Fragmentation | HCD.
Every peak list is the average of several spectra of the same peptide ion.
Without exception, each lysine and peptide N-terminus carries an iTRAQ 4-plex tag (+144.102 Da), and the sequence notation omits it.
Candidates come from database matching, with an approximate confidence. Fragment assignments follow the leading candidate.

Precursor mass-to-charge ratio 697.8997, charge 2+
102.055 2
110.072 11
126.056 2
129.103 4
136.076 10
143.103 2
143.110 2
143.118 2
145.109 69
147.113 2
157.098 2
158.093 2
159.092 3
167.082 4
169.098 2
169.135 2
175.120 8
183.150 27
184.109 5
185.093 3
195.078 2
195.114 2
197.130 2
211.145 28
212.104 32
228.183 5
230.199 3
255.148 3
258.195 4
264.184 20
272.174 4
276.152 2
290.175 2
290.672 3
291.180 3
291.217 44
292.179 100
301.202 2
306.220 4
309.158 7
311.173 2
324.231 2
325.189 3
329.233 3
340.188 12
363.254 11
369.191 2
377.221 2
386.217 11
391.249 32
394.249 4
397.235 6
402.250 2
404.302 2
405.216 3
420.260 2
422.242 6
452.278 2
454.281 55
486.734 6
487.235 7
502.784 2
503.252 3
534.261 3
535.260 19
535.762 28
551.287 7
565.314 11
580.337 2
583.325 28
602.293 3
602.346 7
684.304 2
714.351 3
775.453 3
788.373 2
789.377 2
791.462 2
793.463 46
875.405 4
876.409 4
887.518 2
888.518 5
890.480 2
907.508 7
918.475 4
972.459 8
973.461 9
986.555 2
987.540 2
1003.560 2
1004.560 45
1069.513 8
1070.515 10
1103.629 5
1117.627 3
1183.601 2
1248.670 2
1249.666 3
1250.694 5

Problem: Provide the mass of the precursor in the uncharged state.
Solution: The calculation (m/z − 1.00728) × 2 returns 1393.785 Da.

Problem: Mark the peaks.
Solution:
291.217 → y(1)+ +K
454.281 → y(2)+ +Y
583.325 → y(3)+ +E
793.463 → y(5)+ +PI
397.235 → y(5)++
907.508 → y(6)+ +N
1004.560 → y(7)+ +P
502.784 → y(7)++
1103.629 → y(8)+ +V
292.179 → b(1)+ +F
391.249 → b(2)+ +V
602.346 → b(4)+ +PN
565.314 → y(3)-H2O+
775.453 → y(5)-H2O+
890.480 → y(6)-NH3+
986.555 → y(7)-H2O+
987.540 → y(7)-NH3+
264.184 → a(1)+
363.254 → a(2)+
169.135 → int VP-CO
183.150 → int PI-CO
184.109 → int PN-CO
197.130 → int VP
211.145 → int PI
212.104 → int PN
309.158 → int PNP
311.173 → int VPN
325.189 → int NPI
340.188 → int PIE
422.242 → int PNPI
503.252 → int PIEY
551.287 → int PNPIE
714.351 → int PNPIEY
102.055 → imm(E)
136.076 → imm(Y)
145.109 → tag ion

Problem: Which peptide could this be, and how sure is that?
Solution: FVPNPIEYK (prob. 99%)